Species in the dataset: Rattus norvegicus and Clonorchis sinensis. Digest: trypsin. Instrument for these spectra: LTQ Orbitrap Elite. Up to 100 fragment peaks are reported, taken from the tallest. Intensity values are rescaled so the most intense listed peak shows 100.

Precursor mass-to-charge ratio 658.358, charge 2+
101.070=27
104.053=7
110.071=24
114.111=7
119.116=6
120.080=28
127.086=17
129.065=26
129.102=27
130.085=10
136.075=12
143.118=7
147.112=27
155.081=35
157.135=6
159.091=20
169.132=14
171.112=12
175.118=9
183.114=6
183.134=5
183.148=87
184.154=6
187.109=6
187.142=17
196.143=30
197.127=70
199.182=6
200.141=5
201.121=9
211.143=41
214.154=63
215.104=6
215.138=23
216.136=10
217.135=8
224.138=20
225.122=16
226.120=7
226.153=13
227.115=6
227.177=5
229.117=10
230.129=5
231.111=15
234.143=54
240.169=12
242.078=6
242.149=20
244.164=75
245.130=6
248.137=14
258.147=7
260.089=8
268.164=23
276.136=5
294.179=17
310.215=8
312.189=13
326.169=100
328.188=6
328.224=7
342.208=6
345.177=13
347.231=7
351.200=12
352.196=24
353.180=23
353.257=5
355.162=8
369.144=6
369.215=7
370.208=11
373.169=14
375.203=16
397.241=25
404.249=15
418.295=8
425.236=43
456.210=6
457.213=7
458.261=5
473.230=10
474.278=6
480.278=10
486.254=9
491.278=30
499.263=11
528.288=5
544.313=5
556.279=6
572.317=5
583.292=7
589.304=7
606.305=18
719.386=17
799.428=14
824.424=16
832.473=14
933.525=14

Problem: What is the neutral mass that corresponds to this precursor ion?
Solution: It comes to 1314.701 Da, via (m/z − 1.00728) × 2.

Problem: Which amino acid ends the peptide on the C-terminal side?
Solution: Lysine, i.e. K.

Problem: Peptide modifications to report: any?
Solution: None.

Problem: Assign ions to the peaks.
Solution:
m/z 147.112: y1+
m/z 244.164: y2+
m/z 375.203: y3+
m/z 474.278: y4+
m/z 589.304: y5+
m/z 799.428: y7+
m/z 242.149: b2+
m/z 370.208: b3+
m/z 129.102: y1-H2O+
m/z 130.085: y1-NH3+
m/z 226.153: y2-H2O+
m/z 224.138: b2-H2O+
m/z 225.122: b2-NH3+
m/z 352.196: b3-H2O+
m/z 353.180: b3-NH3+
m/z 499.263: b4-H2O+
m/z 824.424: b7-H2O+
m/z 101.070: a1+
m/z 214.154: a2+
m/z 342.208: a3+
m/z 326.169: internal PLD
m/z 328.188: internal LDV
m/z 425.236: internal PLDV
m/z 556.279: internal PLDVM
m/z 104.053: imm(M)
m/z 120.080: imm(F)

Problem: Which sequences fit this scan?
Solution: QIQFPLDVMPK (0.99)